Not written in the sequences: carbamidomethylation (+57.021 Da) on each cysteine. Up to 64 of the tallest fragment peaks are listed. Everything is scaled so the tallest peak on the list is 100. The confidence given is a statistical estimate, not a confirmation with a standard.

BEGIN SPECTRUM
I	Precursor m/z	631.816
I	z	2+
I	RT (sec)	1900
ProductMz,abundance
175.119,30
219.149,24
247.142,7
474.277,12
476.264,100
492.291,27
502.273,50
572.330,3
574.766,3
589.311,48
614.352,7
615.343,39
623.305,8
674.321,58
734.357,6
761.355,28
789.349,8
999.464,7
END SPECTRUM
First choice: FVARN[Deamidated]GDQQAR (confidence 0.99)
Monoisotopic mass: 1261.6163 Da; Bonds covered: 5 of 10; Protein's organism: Pseudomonas putida; Neutral mass: 1261.617 Da; Order not fixed by the main ion series: F1-V2, A3-R4, G6-D7, Q8-A10
Marked peaks:
y1+: 175.12
y4+: 502.27
y6+: 674.32
y7+: 789.35
b2+: 247.14
b4+: 474.28
b5+: 589.31
b7+: 761.36
b9-H2O+: 999.46
a2+: 219.15
precursor-NH3++: 623.31

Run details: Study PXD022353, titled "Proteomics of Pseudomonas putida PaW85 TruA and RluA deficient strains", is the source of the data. The sample was prepared from Pseudomonas putida KT2440. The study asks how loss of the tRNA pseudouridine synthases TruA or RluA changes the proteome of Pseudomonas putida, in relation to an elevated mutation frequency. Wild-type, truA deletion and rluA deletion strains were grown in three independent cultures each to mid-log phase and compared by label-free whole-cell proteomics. Conditions of this sample: strain: PaW85 (KT2440 isogenic); material: whole cells; genotype: wild type; medium: M9 glucose + casamino acids; time: mid-log phase. Proteolytic enzyme: trypsin. The instrument used was LTQ Orbitrap XL.